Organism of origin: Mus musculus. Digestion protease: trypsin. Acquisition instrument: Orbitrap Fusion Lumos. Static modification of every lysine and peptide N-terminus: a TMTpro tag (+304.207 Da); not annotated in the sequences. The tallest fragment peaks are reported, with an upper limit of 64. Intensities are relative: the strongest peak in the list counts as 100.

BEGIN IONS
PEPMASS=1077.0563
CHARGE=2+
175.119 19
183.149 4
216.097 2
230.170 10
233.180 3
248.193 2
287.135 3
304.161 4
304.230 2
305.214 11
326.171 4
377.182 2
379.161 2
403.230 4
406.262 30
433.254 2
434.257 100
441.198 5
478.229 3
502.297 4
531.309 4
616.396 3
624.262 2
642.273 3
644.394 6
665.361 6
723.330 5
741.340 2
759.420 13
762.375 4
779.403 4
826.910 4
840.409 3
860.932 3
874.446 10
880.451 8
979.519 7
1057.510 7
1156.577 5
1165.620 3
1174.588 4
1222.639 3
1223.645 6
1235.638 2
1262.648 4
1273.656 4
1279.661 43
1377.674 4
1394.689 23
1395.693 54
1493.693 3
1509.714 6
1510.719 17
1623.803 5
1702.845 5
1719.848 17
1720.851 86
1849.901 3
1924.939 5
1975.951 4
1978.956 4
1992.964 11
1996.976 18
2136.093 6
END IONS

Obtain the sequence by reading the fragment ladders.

The precursor ion (m/z 1077.0563, charge 2+) has a neutral mass of 2152.098 Da.

y ions: C-terminus first, starting mass water plus a proton (19.018):
y1 175.119: +156.101 = R
y2 304.161: +129.042 = E
y3 403.230: +99.069 = V
y4 502.297: +99.067 = V
y5 665.361: +163.064 = Y
y6 779.403: +114.042 = N
y7 880.451: +101.048 = T
y8 979.519: +99.068 = V
y10 1165.620: +186.101 = perhaps S + V (order unknown)
y11 1222.639: +57.019 = G
y12 1279.661: +57.022 = G
y13 1394.689: +115.028 = D
y14 1509.714: +115.025 = D
y16 1719.848: +210.134 = perhaps L/I + P (order unknown)
What is left from the last y ion to MH+: 433.26 = E with the terminal +304.21

Starting from a proton (1.007), the b series reads from the N-terminus:
b1 434.257: +433.250 = E with the terminal +304.21
b2 531.309: +97.052 = P
b3 644.394: +113.085 = L/I
b4 759.420: +115.026 = D
b5 874.446: +115.026 = D
b 1174.588: +300.142 = perhaps H + Y, or N + W (order unknown)
b 1273.656: +99.068 = V

These singly charged ions give only part of the sequence: EPLDDGG{186.101}VTNYVVER. Leu and Ile weigh the same, so both are written L.

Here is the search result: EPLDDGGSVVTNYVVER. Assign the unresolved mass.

SV accounts for the 186.101 gap (calc. 186.100).
Total: 2152.097 Da calculated, 2152.098 Da from the precursor.

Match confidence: near certain
What each peak is: 175.119 y1, 216.097 int. TN, 287.135 y2-NH3, 304.161 y2, 305.214 intact tag, 326.171 int. PLD, 377.182 int. NYV, 379.161 int. TNY, 403.230 y3, 406.262 a1, 434.257 b1, 441.198 int. PLDD, 478.229 int. VTNY, 502.297 y4, 531.309 b2, 616.396 a3, 644.394 b3, 665.361 y5, 759.420 b4, 762.375 y6-NH3, 779.403 y6, 874.446 b5, 880.451 y7, 979.519 y8, 1057.510 b8-H2O, 1156.577 b9-H2O, 1165.620 y10, 1174.588 b9, 1222.639 y11, 1273.656 b10, 1279.661 y12, 1377.674 y13-NH3, 1394.689 y13, 1509.714 y14, 1719.848 y16